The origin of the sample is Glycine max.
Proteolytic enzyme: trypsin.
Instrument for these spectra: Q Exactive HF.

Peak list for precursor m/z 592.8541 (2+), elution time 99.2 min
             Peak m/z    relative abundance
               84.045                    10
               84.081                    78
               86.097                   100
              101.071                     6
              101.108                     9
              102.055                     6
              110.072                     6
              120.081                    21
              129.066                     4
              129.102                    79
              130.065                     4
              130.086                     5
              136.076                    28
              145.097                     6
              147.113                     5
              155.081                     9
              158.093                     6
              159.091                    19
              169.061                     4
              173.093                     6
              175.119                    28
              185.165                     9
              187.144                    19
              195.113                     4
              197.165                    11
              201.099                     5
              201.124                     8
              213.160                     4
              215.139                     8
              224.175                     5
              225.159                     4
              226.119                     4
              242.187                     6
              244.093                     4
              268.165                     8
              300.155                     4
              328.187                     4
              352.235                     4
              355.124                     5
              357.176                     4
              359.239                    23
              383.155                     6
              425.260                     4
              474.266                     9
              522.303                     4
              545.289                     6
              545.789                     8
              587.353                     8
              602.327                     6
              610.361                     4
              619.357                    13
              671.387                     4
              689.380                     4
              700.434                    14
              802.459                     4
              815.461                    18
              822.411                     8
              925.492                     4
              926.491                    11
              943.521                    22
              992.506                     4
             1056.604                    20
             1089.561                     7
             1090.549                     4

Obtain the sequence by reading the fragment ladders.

From precursor m/z 592.8541 and charge 2+, the neutral mass comes to 1183.694 Da.

y ladder as read from the C-terminus, with water plus a proton (19.018) as the base:
y1 175.119: +156.101 = R
y3 359.239: +184.120 = possibly A + L/I (order not shown)
y4 474.266: +115.027 = D
y5 587.353: +113.087 = L/I
y6 700.434: +113.081 = L/I
y7 815.461: +115.027 = D
y8 943.521: +128.060 = Q
y9 1056.604: +113.083 = L/I
Subtracting the last y ion from MH+: 128.10 = K

From these steps alone: KLQDLLD<gap 184.120>R. Read L as L or I.

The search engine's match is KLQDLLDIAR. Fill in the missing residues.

Gap 184.120 -> IA (184.121)
The peptide's calculated mass is 1183.692 Da.

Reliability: almost certain
Labelled peaks:
86.10	imm(L/I)
84.08	imm(K-NH3)
175.12	y1
359.24	y3
943.52	y8
1056.60	y9
815.46	y7
700.43	y6
926.49	y8-NH3
84.05	imm(Q-NH3)
101.11	a1
474.27	y4
587.35	y5
242.19	b2
101.07	imm(Q)
158.09	y1-NH3
224.18	b2-H2O
357.18	int LQD
225.16	b2-NH3
352.24	b3-H2O
300.16	int DIA